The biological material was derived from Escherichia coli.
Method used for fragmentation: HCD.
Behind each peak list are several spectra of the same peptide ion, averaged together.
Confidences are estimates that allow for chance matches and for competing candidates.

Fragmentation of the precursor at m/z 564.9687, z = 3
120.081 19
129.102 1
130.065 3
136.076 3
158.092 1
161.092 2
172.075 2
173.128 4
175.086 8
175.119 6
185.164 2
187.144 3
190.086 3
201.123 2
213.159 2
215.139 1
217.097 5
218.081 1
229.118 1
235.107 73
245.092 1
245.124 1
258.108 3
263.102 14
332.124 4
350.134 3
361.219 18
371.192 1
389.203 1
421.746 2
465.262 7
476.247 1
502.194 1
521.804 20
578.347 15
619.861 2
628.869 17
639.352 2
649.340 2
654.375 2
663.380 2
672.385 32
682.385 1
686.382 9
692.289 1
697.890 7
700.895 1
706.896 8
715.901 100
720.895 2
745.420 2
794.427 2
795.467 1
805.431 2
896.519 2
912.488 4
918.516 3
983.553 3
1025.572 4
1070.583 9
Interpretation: DFSSTILSRPIDVSR [confident, 99%]
Chemical formula: C73H121N21O25; Monoisotopic mass: 1691.8842 Da; Intensity explained: 83%; Protein: Phosphoserine aminotransferase (serC, P23721); Position in protein: 174-188
Assignments:
m/z 175.12: y1
m/z 361.22: y3
m/z 476.25: y4
m/z 686.38: y6
m/z 421.75: y7++
m/z 465.26: y8++
m/z 521.80: y9++
m/z 578.35: y10++
m/z 628.87: y11++
m/z 672.39: y12++
m/z 715.90: y13++
m/z 263.10: b2
m/z 350.13: b3
m/z 158.09: y1-NH3
m/z 245.12: y2-NH3
m/z 912.49: y8-NH3
m/z 1025.57: y9-NH3
m/z 619.86: y11-H2O++
m/z 663.38: y12-H2O++
m/z 706.90: y13-H2O++
m/z 245.09: b2-H2O
m/z 332.12: b3-H2O
m/z 235.11: a2
m/z 173.13: internal-LS-CO
m/z 187.14: internal-TI-CO
m/z 201.12: internal-LS
m/z 215.14: internal-TI
m/z 229.12: internal-ID
m/z 389.20: internal-SSTI
m/z 120.08: F immonium